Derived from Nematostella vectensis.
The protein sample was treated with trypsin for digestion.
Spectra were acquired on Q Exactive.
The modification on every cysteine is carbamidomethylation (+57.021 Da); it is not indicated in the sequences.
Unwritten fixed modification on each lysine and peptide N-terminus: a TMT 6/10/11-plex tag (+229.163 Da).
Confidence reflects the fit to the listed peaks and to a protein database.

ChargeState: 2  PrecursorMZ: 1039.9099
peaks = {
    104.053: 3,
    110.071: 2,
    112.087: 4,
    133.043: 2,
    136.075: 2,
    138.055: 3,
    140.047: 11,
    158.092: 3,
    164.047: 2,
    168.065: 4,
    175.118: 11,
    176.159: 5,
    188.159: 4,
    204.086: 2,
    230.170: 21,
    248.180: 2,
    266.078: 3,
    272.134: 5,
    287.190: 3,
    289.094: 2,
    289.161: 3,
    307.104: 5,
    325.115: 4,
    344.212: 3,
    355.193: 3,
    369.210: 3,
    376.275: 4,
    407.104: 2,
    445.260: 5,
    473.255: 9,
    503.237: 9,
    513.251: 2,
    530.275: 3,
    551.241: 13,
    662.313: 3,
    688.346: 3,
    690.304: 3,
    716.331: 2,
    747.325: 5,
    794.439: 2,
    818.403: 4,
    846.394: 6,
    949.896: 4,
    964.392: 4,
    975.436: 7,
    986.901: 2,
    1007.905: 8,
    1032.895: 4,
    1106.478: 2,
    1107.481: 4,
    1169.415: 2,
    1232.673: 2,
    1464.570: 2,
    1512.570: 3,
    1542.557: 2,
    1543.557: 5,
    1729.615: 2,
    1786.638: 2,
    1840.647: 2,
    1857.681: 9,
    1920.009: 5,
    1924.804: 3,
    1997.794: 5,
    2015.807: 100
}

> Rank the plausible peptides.
GGEGCGVEMCM(ox)DMMNR
Estimated confidence: fairly confident
Close rivals: GGEGCGVEM(ox)CMDMMNR (doubtful)
The doubt is over which residue is modified.

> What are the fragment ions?
104.053 immonium M
112.087 immonium R-NH3
133.043 immonium C(cam)
158.092 y1-NH3
175.118 y1
230.170 intact tag
272.134 y2-NH3
287.190 b1
289.161 y2
344.212 b2
445.260 a3
473.255 b3
530.275 b4
551.241 y4
662.313 a5
690.304 b5
747.325 b6
818.403 a7
846.394 b7
975.436 b8
1007.905 p-CH4SO^2
1106.478 b9
1169.415 y9-CH4SO
1464.570 b12-CH4SO
1542.557 y13-CH4SO